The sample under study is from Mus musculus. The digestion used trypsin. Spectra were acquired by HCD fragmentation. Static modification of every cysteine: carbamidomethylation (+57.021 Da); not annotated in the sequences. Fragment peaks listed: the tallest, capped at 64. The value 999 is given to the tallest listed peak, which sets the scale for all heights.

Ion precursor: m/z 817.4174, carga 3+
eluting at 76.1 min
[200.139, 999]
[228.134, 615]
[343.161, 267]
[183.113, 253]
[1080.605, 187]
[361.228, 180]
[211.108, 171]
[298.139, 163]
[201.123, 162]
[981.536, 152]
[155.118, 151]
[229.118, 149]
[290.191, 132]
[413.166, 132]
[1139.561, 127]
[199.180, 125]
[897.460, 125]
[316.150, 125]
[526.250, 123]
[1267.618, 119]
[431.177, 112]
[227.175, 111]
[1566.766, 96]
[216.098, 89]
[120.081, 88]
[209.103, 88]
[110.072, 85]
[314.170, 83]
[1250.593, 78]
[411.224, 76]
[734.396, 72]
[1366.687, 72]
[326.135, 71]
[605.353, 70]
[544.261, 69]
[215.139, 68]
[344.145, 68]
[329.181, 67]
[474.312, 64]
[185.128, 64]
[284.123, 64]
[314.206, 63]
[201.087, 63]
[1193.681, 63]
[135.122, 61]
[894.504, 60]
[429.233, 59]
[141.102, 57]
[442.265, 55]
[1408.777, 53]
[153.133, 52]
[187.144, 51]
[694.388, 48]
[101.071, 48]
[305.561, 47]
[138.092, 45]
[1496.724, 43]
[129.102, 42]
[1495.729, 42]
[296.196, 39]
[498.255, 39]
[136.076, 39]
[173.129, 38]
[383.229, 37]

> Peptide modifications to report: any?
Yes, specifically a heavy SILAC label on K21.

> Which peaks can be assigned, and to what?
mz,ion
153.133,y(1)
290.191,y(2)
361.228,y(3)
474.312,y(4)
605.353,y(5)
734.396,y(6)
897.460,y(7)
1139.561,y(9)
1267.618,y(10)
1366.687,y(11)
1495.729,y(12)
1566.766,y(13)
228.134,b(2)
343.161,b(3)
135.122,y(1)-H2O
1250.593,y(10)-NH3
211.108,b(2)-NH3
326.135,b(3)-NH3
200.139,a(2)
173.129,int(SI-CO)
183.113,int(SI-H2O)
185.128,int(IA)
199.180,int(II-CO)
201.087,int(AE)
201.123,int(SI)
209.103,int(AH)
227.175,int(II)
229.118,int(LD)
296.196,int(SII-H2O)
298.139,int(LDS-H2O)
314.170,int(IAE)
314.206,int(SII)
316.150,int(LDS)
344.145,int(DLD)
429.233,int(LDSI)
431.177,int(DLDS)
101.071,immonium Q
110.072,immonium H
136.076,immonium Y
1496.724,y(12) iso1

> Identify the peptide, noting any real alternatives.
NLDLDSIIAEVQNQYEMIAHK[Label:13C(6)]
Match confidence: high, 99%

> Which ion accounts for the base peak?
The peak at m/z 200.139 is assigned to a(2), which represents the first 2 residues (NL), charge 1+, minus CO.